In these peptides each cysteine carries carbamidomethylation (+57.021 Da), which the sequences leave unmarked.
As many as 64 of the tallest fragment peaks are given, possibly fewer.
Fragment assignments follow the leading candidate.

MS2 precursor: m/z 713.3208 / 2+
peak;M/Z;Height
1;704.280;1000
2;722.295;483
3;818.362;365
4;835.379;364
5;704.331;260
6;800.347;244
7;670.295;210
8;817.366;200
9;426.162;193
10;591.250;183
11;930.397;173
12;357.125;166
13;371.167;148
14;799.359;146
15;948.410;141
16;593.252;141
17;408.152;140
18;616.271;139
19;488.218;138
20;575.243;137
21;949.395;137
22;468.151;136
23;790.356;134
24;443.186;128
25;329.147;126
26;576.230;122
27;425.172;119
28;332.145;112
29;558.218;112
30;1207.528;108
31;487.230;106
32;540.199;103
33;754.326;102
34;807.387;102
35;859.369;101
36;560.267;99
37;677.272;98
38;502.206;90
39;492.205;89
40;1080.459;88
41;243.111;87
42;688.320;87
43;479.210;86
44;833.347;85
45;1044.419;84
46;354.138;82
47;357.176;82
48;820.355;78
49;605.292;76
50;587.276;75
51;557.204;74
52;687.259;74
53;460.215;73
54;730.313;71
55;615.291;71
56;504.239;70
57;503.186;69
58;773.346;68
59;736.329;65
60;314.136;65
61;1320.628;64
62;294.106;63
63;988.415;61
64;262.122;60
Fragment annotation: 314.136 [b3-H2O], 329.147 [y3-NH3], 332.145 [b3], 357.176 [internal NEL], 371.167 [internal NQQ], 443.186 [y4-NH3], 460.215 [y4], 479.210 [b4], 487.230 [internal LMNQ], 492.205 [internal TFNE], 502.206 [internal MNQQ], 504.239 [internal FNEL], 575.243 [b5-H2O], 576.230 [b5-NH3], 591.250 [y5], 593.252 [b5], 704.280 [b6-H2O], 704.331 [y6], 722.295 [b6], 807.387 [a7], 817.366 [b7-H2O], 835.379 [b7], 930.397 [y8-NH3], 948.410 [b8-H2O], 949.395 [b8-NH3], 1080.459 [b9]
Peptide call: ETTFNELMNQQA, probability 99%
Chemical formula: C59H92N16O23S | Error: +2.0 ppm | Taxon: Escherichia coli | Stretches of unproven order: E1-T3, Q10-A12

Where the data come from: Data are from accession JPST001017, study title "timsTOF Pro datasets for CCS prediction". Species: Escherichia coli. Tryptic digest of Escherichia coli proteins was fractionated by strong cation exchange (SCX) StageTips and measured on a trapped ion mobility instrument. The data serve to test a model that predicts peptide collision cross section (CCS) values. The peptides come from proteins digested with trypsin. Recorded on timsTOF Pro.